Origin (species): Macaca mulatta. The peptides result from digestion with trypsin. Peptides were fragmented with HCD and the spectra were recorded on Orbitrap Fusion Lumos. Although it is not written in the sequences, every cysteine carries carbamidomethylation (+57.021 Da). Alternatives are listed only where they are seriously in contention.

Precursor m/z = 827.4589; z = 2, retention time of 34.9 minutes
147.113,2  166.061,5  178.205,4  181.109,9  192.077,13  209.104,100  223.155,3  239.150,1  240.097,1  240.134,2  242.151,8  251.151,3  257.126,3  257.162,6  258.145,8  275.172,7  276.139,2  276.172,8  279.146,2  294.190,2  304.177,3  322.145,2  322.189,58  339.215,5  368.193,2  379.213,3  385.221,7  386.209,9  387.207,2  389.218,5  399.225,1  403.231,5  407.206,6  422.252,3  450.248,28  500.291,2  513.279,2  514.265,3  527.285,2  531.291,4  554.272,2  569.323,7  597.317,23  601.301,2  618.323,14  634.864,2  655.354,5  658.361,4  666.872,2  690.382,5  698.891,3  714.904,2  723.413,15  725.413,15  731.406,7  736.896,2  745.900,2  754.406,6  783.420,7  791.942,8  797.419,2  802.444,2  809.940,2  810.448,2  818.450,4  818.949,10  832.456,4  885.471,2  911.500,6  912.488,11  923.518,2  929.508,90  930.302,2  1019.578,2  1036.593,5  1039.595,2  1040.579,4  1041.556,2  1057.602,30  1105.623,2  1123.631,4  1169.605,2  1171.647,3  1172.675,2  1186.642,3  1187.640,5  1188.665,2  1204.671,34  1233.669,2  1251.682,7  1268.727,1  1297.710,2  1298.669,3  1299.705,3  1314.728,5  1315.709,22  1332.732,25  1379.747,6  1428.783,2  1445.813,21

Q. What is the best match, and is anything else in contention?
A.
* AHIQFKPTLSQQQK: 99%

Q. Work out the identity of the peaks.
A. 147.113 is y1, 181.109 is a2, 209.104 is b2, 223.155 is internal-HI-CO, 242.151 is internal-IQ, 251.151 is internal-HI, 257.126 is internal-QQ, 257.162 is y2-H2O, 258.145 is y2-NH3, 275.172 is y2, 276.172 is internal-FK, 294.190 is a3, 304.177 is b3-H2O, 322.189 is b3, 379.213 is internal-HIQ, 385.221 is y3-H2O, 386.209 is y3-NH3, 389.218 is internal-IQF, 399.225 is internal-PTLS, 403.231 is y3, 422.252 is a4, 450.248 is b4, 513.279 is y4-H2O, 514.265 is y4-NH3, 527.285 is internal-PTLSQ, 531.291 is y4, 569.323 is a5, 597.317 is b5, 601.301 is y5-NH3, 618.323 is y5, 658.361 is y11-NH3++, 666.872 is y11++, 690.382 is b12++, 714.904 is y12-NH3++, 723.413 is y12++, 725.413 is b6, 731.406 is y6, 745.900 is b13-NH3++, 754.406 is b13++, 791.942 is y13++, 818.450 is precursor-H2O++, 818.949 is precursor-NH3++, 832.456 is y7, 911.500 is y8-H2O, 912.488 is y8-NH3, 923.518 is b8, 929.508 is y8, 1019.578 is b9-NH3, 1036.593 is b9, 1039.595 is y9-H2O, 1040.579 is y9-NH3, 1057.602 is y9, 1105.623 is b10-H2O, 1123.631 is b10, 1187.640 is y10-NH3, 1204.671 is y10, 1233.669 is b11-H2O, 1251.682 is b11, 1314.728 is y11-H2O, 1315.709 is y11-NH3, 1332.732 is y11, 1379.747 is b12, 1428.783 is y12-NH3, 1445.813 is y12

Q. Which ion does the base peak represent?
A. The ion observed at m/z 209.104 is b2. It represents the first 2 residues (AH), charge 1+.

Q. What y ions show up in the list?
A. y1, y2, y3, y4, y5, y6, y7, y8, y9, y10, y11, y12 and y13.

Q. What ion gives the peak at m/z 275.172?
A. Peak at m/z 275.172, assigned y2: the last 2 residues (QK), charge 1+.